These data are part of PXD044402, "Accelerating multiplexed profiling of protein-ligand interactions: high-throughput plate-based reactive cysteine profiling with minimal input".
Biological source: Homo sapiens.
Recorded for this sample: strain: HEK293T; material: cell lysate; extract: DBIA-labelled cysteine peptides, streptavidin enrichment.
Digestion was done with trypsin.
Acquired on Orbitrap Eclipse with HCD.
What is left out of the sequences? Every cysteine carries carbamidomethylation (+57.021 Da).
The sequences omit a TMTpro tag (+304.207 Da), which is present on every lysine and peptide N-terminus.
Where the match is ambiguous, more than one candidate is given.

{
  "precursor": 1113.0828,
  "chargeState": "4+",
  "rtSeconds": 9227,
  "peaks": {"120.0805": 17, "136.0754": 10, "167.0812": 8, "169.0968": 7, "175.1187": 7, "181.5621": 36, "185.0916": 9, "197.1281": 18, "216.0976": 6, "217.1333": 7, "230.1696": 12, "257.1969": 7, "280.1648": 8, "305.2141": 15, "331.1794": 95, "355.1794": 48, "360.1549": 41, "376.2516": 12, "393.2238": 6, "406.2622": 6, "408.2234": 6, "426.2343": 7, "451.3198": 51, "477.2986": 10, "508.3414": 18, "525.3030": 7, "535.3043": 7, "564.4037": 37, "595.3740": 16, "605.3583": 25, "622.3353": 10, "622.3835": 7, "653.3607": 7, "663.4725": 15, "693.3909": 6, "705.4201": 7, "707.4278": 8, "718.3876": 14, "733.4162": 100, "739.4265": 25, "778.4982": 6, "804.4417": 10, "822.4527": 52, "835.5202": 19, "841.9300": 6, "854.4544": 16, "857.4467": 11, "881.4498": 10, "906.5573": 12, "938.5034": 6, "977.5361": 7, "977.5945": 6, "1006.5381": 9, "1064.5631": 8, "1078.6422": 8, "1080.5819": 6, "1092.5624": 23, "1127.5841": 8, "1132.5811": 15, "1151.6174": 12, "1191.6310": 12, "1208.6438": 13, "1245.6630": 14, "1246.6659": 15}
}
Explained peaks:
451.32,y1
564.40,y2
663.47,y3
778.50,y4
835.52,y5
906.56,y6
977.59,y7
1078.64,y8
739.43,y12²⁺
376.25,b1
477.30,b2
605.36,b3
733.42,b4
977.54,b6
1092.56,b7
1191.63,b8
705.42,a4
1064.56,a7
360.15,int(PFD)
120.08,imm(F)
136.08,imm(Y)
305.21,whole tag
Peptide call: ATQQPFDVSAFNASYSDSGLFGIYTISQATAAGDVIK 0.90
Modified residues: only the fixed ones
Calculated monoisotopic mass: 4448.2673 Da
Intensity explained: 44%
Cleavages seen: 16 of 36
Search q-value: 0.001
Protein: Cytochrome b-c1 complex subunit 2, mitochondrial (UQCRC2, P22695)
Protein positions: 316-352
Protein's organism: Homo sapiens
Observed mass: 4448.302 Da
Order taken from the database: P5-F6, S9-T25, I26-A29